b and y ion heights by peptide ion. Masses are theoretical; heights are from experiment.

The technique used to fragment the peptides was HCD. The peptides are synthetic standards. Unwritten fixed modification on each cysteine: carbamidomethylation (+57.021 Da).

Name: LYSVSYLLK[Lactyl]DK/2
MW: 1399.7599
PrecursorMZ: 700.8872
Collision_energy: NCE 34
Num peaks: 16
147.113 9 y1
262.140 19 y2
277.155 56 b2
364.187 49 b3
462.256 80 y3
463.255 15 b4
519.297 3 y8²⁺
550.287 9 b5
575.340 51 y4
688.424 34 y5
851.487 38 y6
938.519 94 y7
939.519 43 b8
1037.588 26 y8
1124.620 100 y9
1287.683 15 y10

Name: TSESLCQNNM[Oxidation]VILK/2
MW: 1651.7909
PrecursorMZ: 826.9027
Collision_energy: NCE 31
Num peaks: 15
147.113 100 y1
189.087 72 b2
260.197 94 y2
318.130 17 b3
373.281 33 y3
405.162 33 b4
472.349 23 y4
488.268 1 y8²⁺
518.246 14 b5
619.385 8 y5
733.428 36 y6
847.471 56 y7
975.529 47 y8
1181.456 1 b10
1248.644 1 y10

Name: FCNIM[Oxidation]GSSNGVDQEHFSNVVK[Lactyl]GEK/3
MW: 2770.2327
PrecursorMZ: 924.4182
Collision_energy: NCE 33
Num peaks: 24
147.113 25 y1
276.155 18 y2
333.177 81 y3
533.293 100 y4
535.233 9 b4
608.820 19 y10²⁺
632.361 39 y5
731.430 13 y6
739.290 10 b6
794.884 16 y13²⁺
844.418 8 y14²⁺
845.473 14 y7
872.929 32 y15²⁺
932.505 57 y8
973.466 23 y17²⁺
1016.982 14 y18²⁺
1045.493 61 y19²⁺
1079.573 50 y9
1119.011 27 y20²⁺
1216.632 43 y10
1232.574 12 y22²⁺
1345.675 22 y11
1473.733 12 y12
1588.760 29 y13

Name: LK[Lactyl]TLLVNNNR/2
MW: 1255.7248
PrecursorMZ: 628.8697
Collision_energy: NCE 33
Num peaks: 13
175.119 5 y1
289.162 2 y2
314.207 25 b2
403.205 3 y3
415.255 16 b3
517.248 16 y4
528.339 3 b4
616.316 28 y5
641.423 1 b5
729.400 31 y6
842.484 30 y7
943.532 100 y8
1143.648 4 y9